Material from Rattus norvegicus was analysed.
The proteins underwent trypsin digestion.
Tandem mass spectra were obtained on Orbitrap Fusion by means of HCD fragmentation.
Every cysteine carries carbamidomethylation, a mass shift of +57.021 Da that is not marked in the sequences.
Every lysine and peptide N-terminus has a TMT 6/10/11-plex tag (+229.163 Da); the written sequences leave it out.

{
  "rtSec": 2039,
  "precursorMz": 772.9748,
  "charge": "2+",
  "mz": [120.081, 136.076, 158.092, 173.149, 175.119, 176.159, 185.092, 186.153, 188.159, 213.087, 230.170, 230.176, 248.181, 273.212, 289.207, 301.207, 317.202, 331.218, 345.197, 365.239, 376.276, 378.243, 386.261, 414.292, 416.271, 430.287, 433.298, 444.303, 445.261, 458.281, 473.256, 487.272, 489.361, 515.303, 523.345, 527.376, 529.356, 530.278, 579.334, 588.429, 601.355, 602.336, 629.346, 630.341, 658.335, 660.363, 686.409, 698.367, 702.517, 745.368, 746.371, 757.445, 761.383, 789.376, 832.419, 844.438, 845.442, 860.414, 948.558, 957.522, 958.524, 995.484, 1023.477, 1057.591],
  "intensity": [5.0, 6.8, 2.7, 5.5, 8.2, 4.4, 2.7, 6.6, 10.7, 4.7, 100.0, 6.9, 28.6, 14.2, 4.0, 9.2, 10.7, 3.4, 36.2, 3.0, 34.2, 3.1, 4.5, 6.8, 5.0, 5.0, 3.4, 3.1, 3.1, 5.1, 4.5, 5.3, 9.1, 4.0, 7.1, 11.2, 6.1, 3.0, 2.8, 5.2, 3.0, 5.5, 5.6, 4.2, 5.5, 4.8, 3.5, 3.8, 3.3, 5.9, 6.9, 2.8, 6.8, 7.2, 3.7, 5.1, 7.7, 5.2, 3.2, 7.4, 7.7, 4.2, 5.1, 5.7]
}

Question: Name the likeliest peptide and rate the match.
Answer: DQGQSVLVLK - 0.99

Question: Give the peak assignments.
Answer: whole tag (230.170), a1 (317.202), b1 (345.197), y1 (376.276), a2 (445.261), b2 (473.256), y2 (489.361), b3 (530.278), y3 (588.429), a4 (630.341), b4 (658.335), b5 (745.368), b6 (844.438), b7 (957.522), b7+i (958.524)

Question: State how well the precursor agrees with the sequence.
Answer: The error is +0.7 ppm, given a calculated m/z of 772.9742.

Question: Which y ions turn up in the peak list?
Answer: y1, y2 and y3.